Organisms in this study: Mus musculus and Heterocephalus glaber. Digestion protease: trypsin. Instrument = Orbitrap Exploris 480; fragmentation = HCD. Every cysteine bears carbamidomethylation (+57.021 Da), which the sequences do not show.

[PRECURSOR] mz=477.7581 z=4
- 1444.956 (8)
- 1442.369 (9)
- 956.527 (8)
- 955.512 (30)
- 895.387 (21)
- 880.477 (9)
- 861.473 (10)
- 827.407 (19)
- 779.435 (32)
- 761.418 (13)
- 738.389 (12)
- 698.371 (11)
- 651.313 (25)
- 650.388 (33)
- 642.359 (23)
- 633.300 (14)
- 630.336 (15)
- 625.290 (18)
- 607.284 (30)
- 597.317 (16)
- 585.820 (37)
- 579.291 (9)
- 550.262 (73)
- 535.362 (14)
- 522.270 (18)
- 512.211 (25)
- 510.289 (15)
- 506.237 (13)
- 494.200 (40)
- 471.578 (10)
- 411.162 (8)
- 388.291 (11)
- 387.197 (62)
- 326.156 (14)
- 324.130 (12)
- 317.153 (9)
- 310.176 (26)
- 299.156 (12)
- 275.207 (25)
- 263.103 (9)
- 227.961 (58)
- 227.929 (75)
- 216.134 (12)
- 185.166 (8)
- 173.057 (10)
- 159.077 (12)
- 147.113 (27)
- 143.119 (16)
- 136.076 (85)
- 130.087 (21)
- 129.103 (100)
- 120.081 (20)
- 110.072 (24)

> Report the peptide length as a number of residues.
A total of 17 residues.

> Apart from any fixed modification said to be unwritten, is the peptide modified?
Negative.

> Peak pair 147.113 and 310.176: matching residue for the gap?
The interval measures 163.063 and matches tyrosine (Y), residue mass 163.063.

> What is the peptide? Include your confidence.
DAHSTLLSKKETSSLYK
Confidence in the match: 99%

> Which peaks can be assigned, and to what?
147.113 y1
310.176 y2
510.289 y4
597.317 y5
698.371 y6
827.407 y7
955.512 y8
585.820 y10^2+
642.359 y11^2+
861.473 y15^2+
324.130 b3
411.162 b4
512.211 b5
625.290 b6
738.389 b7
129.103 y1-H2O
130.087 y1-NH3
494.200 b5-H2O
607.284 b6-H2O
159.077 a2
110.072 immonium H
136.076 immonium Y
Further peaks fit a co-eluting peptide: RETYTEDFIKK, charge 3, m/z 477.25; its peaks: y2 275.207, b3 387.197, y3 388.291, y4 535.362, b4 550.262, y5 650.388, y7 880.477